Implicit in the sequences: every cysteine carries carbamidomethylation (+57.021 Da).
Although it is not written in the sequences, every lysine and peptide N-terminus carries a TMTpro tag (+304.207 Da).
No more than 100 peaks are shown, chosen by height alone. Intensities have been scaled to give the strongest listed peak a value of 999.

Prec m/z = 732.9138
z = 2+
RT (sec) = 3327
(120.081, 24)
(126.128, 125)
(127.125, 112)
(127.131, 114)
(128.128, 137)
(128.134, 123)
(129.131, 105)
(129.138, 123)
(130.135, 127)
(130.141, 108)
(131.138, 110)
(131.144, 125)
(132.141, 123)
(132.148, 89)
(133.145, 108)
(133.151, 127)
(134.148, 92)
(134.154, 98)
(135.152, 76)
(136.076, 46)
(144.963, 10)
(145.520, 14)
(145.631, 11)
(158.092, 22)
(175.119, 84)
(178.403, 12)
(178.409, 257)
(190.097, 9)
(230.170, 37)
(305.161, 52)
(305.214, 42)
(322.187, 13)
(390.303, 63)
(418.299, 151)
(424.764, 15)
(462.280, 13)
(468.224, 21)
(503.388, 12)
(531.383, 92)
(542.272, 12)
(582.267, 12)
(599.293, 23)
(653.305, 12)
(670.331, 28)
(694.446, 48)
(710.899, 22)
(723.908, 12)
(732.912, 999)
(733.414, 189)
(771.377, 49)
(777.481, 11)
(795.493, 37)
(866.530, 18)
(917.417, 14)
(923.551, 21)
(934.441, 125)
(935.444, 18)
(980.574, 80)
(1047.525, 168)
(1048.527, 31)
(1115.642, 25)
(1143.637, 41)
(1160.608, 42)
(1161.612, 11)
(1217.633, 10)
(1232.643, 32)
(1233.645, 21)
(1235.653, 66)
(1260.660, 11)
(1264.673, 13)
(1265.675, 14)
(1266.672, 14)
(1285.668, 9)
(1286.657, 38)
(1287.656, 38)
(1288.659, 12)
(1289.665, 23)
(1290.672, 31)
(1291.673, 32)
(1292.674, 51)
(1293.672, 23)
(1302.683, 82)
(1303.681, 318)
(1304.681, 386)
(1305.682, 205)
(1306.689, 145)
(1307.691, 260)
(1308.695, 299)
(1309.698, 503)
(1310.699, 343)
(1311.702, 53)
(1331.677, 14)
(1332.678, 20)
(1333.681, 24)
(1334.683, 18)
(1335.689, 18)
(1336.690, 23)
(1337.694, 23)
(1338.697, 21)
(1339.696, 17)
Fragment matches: 175.119 y1+ +R, 322.187 y2+ +F, 542.272 y4+ +GY, 599.293 y5+ +G, 670.331 y6+ +A, 771.377 y7+ +T, 934.441 y8+ +Y, 1047.525 y9+ +I, 418.299 b1+ +L, 531.383 b2+ +I, 694.446 b3+ +Y, 795.493 b4+ +T, 866.530 b5+ +A, 923.551 b6+ +G, 980.574 b7+ +G, 1143.637 b8+ +Y, 158.092 y1-NH3+, 305.161 y2-NH3+, 468.224 y3-NH3+, 582.267 y5-NH3+, 653.305 y6-NH3+, 917.417 y8-NH3+, 777.481 b4-H2O+, 390.303 a1+, 503.388 a2+, 1115.642 a8+, 723.908 p-H2O++, 732.912 p++, 120.081 immonium F, 136.076 immonium Y, 305.214 tag ion, 126.128 tag reporter, 127.125 tag reporter, 127.131 tag reporter, 128.128 tag reporter, 128.134 tag reporter, 129.131 tag reporter, 129.138 tag reporter, 130.135 tag reporter, 130.141 tag reporter, 131.138 tag reporter, 131.144 tag reporter, 132.141 tag reporter, 132.148 tag reporter, 133.145 tag reporter, 133.151 tag reporter, 134.148 tag reporter, 134.154 tag reporter, 135.152 tag reporter, 733.414 p++ isotope, 935.444 y8+ isotope, 1048.527 y9+ isotope
Likeliest peptide: LIYTAGGYFR (firm)
Modified residues: only the fixed ones | Molecular formula: C64[13C]7H106N14[15N]2O17 | Mass error: +2.3 ppm | Matched intensity: 56% | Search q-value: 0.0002

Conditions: The material is from Homo sapiens. Proteins were cut into peptides with trypsin. Mass spectrometer: Orbitrap Fusion Lumos. Fragmentation method: HCD.